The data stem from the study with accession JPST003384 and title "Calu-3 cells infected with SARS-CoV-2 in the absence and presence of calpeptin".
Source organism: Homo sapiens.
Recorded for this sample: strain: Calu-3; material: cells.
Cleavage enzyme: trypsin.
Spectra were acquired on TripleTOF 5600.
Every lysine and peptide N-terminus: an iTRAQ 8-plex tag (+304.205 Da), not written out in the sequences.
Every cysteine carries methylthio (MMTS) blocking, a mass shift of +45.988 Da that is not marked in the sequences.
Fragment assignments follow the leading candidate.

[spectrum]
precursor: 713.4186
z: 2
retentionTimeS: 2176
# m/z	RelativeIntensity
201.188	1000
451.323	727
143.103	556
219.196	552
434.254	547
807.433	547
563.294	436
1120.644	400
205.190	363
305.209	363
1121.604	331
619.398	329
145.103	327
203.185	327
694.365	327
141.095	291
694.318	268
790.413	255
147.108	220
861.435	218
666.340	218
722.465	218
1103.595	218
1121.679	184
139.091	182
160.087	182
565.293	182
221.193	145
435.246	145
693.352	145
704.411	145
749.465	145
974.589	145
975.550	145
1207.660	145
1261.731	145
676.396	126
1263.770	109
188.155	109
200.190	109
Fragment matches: 451.323 is y1+, 619.398 is y3+, 434.254 is b1+, 565.293 is b2+, 807.433 is b4+, 975.550 is y6-NH3+, 666.340 is a3+, 704.411 is p-H2O++
Peptide candidates:
  EMELPAK [90%]
Mods: only the fixed ones | Formula: C49[13C]14H108N14[15N]2O18S | Calculated monoisotopic mass: 1424.8159 Da | Error: +4.8 ppm | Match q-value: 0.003 | Residues the ladder does not order: E3-L4, P5-A6